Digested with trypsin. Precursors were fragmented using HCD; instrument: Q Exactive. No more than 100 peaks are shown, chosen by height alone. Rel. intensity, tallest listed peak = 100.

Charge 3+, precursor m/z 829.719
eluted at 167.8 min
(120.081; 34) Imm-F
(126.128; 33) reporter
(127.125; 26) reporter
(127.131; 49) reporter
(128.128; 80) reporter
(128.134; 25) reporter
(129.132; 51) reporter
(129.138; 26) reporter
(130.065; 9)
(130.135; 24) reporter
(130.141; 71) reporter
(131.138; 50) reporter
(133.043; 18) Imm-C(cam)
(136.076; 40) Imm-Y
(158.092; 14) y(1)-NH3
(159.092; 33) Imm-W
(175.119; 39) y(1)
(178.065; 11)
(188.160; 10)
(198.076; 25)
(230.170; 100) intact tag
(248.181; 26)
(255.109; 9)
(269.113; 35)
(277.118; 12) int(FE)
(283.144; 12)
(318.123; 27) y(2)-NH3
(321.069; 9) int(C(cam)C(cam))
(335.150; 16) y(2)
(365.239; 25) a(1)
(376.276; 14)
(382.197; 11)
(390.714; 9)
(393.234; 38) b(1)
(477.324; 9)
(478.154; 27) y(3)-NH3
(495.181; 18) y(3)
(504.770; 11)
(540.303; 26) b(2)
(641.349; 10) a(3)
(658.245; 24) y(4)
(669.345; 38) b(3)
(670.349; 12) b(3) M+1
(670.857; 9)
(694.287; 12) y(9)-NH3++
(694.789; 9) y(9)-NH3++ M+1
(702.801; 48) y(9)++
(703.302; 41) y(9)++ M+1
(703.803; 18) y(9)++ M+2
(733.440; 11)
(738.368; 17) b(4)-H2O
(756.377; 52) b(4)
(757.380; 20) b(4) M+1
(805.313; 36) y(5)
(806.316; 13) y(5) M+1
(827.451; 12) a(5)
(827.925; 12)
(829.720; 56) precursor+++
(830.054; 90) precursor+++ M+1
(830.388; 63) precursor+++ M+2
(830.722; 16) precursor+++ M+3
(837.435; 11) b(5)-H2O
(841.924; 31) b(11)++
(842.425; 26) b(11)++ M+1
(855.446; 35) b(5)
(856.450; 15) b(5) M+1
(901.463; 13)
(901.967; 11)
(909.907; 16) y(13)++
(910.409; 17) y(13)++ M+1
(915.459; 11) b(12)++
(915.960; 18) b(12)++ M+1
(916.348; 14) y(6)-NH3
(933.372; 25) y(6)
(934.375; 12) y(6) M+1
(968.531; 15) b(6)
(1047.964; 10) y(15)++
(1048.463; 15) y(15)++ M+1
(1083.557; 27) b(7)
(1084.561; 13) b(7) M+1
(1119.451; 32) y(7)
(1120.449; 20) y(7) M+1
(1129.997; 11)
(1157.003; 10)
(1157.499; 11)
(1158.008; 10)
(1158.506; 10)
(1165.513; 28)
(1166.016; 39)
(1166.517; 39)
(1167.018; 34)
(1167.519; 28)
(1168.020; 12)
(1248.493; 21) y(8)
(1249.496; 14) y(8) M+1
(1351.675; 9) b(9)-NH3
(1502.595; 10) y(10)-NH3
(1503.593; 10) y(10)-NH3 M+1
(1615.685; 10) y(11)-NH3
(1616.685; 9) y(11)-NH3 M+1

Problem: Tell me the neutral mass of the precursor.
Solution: Mass (neutral) 2486.135 Da, computed as (m/z − 1.00728) × 3.

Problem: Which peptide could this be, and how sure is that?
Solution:
- (tmt)-YFESVLDREWQFYC(cam)C(cam)R	0.99

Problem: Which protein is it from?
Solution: Dermatopontin (DPT, Q07507), residues 119 to 134.